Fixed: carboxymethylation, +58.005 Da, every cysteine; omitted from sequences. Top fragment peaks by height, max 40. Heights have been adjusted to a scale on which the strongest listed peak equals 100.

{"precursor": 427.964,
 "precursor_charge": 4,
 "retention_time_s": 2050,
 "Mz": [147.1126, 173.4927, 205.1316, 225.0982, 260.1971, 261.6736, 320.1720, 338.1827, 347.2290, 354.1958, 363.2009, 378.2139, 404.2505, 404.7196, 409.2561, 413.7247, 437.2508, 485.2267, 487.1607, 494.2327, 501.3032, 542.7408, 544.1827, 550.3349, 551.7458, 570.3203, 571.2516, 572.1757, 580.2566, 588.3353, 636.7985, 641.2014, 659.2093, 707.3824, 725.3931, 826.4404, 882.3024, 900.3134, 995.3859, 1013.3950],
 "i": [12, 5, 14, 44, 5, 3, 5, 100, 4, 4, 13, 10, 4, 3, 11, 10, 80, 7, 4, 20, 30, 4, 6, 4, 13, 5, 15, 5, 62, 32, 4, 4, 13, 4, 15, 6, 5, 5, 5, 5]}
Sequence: SHLVLGDCTHSPGSLK (prob. 0.99)
Modifications: only the fixed ones
Formula: C72H117N21O25S
Monoisotopic mass: 1707.8250 Da
From protein: BPI fold-containing family A member 1 (BPIFA1, Q5XW65)
Taxon: Sus scrofa
Order not fixed by the main ion series: S1-H2
Peak annotations: y1 147.11; y2 260.20; y3 347.23; y4 404.25; y5 501.30; y6 588.34; y7 725.39; y7^2+ 363.20; y8 826.44; y8^2+ 413.72; y9^2+ 494.23; y10^2+ 551.75; y11^2+ 580.26; y12^2+ 636.80; b2 225.10; b3 338.18; b4 437.25; b5 550.33; y6-H2O 570.32; y7-H2O 707.38; y7-H2O^2+ 354.20; y8-H2O^2+ 404.72; y9-H2O^2+ 485.23; y10-H2O^2+ 542.74; y11-H2O^2+ 571.25; b3-H2O 320.17; a4 409.26; internal CTHS 487.16

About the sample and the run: Sample from Sus scrofa. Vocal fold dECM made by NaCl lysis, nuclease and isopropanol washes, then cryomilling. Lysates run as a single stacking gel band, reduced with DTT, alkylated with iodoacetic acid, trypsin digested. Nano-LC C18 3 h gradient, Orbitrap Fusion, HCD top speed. Sample details: material: vocal fold; treatment: native (not decellularized). Peptides were generated by digestion with trypsin. Instrument | Orbitrap Fusion.